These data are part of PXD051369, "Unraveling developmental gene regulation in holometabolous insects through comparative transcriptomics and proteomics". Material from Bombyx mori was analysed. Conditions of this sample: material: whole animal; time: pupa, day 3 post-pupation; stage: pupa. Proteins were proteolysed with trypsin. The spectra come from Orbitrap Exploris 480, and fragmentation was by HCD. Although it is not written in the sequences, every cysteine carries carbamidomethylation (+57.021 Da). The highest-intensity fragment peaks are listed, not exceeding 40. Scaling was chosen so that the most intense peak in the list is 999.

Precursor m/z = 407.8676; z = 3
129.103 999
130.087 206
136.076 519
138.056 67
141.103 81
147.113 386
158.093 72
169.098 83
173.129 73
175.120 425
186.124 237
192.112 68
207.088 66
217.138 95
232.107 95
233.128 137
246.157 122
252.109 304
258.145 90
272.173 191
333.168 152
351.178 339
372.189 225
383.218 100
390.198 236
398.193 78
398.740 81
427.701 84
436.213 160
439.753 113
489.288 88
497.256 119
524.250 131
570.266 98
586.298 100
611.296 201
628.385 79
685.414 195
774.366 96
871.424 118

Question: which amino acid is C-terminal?
Arginine [R].

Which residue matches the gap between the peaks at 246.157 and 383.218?
Observed 137.061, residue mass 137.059, matched to histidine (H).

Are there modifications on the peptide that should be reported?
No reportable modification.

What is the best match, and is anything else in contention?
HNVPYNNHAR
P(correct): 0.99

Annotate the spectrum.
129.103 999 unassigned
130.087 206 unassigned
136.076 519 imm. Y
138.056 67 unassigned
141.103 81 unassigned
147.113 386 unassigned
158.093 72 y1-NH3
169.098 83 unassigned
173.129 73 unassigned
175.120 425 y1
186.124 237 unassigned
192.112 68 y3²⁺
207.088 66 unassigned
217.138 95 unassigned
232.107 95 unassigned
233.128 137 unassigned
246.157 122 y2
252.109 304 b2
258.145 90 unassigned
272.173 191 unassigned
333.168 152 b3-H2O
351.178 339 b3
372.189 225 unassigned
383.218 100 y3
390.198 236 unassigned
398.193 78 unassigned
398.740 81 unassigned
427.701 84 y7-NH3²⁺
436.213 160 y7²⁺
439.753 113 unassigned
489.288 88 unassigned
497.256 119 y4
524.250 131 b9²⁺
570.266 98 unassigned
586.298 100 unassigned
611.296 201 b5
628.385 79 unassigned
685.414 195 unassigned
774.366 96 y6
871.424 118 y7